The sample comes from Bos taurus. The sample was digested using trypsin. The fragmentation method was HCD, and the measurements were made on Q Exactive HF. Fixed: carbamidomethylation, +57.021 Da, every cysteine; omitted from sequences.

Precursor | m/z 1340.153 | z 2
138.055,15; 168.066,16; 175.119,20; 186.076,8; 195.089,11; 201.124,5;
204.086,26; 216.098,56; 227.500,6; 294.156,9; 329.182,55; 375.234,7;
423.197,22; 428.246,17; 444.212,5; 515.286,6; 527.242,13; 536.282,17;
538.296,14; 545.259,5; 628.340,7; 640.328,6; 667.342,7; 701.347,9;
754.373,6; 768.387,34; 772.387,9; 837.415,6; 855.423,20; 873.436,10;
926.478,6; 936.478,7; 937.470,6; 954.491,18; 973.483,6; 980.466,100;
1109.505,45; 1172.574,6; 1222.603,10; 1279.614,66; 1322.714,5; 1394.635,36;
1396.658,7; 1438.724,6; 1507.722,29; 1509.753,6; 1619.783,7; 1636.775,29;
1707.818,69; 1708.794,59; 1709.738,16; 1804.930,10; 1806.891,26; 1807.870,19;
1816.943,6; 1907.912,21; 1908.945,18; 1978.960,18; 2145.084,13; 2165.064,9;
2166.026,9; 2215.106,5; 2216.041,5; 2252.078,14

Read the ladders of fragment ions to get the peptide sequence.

The uncharged mass of the precursor at m/z 1340.153 (2+) is 2678.291 Da.

In the y series, reading runs from the C-terminus and begins at water plus a proton (19.018):
y1 175.119: +156.101 = R
y3 375.234: +200.115 = maybe L/I + S, or T + V; order not shown
y4 538.296: +163.062 = Y
y5 667.342: +129.046 = E
y6 768.387: +101.045 = T
y8 980.466: +212.079 = maybe D + P; order not shown
y9 1109.505: +129.039 = E
y10 1222.603: +113.098 = L/I
y11 1279.614: +57.011 = G
y12 1394.635: +115.021 = D
y13 1507.722: +113.087 = L/I
y14 1636.775: +129.053 = E
y15 1707.818: +71.043 = A
y16 1806.891: +99.073 = V
y18 1978.960: +172.069 = maybe A + T; order not shown
Interval from the last y ion to the full peptide (MH+): 700.34 = an unread stretch

Starting from a proton (1.007), the b series reads from the N-terminus:
b2 216.098: +215.091 = maybe N + T, or Q + S; order not shown
b3 329.182: +113.084 = L/I
b4 428.246: +99.064 = V
b5 515.286: +87.040 = S
b? 701.347: +186.061 = maybe W, or A + D, or E + G; order not shown
b? 772.387: +71.040 = A
b? 873.436: +101.049 = T
b? 1172.574: +299.138 = an unread stretch

Putting the steps together: <215.091>LVS<186.061>ATVAELDGLE<212.079>TEY<200.115>R. This is not a full sequence. Any L could be I.

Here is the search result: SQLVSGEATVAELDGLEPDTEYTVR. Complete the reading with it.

SQ accounts for the 215.091 gap (calc. 215.091).
GE accounts for the 186.061 gap (calc. 186.064).
PD accounts for the 212.079 gap (calc. 212.080).
TV accounts for the 200.115 gap (calc. 200.116).
Calculated mass 2678.292 Da; observed 2678.291 Da.

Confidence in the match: firm
Ions assigned: 175.12 y1; 375.23 y3; 538.30 y4; 667.34 y5; 768.39 y6; 980.47 y8; 1109.51 y9; 1222.60 y10; 1279.61 y11; 1394.64 y12; 1507.72 y13; 754.37 y13++; 1636.78 y14; 1707.82 y15; 1806.89 y16; 1907.91 y17; 1978.96 y18; 2165.06 y20; 2252.08 y21; 216.10 b2; 329.18 b3; 428.25 b4; 515.29 b5; 701.35 b7; 772.39 b8; 873.44 b9; 1172.57 b12; 855.42 b9-H2O; 954.49 b10-H2O; 201.12 internal TV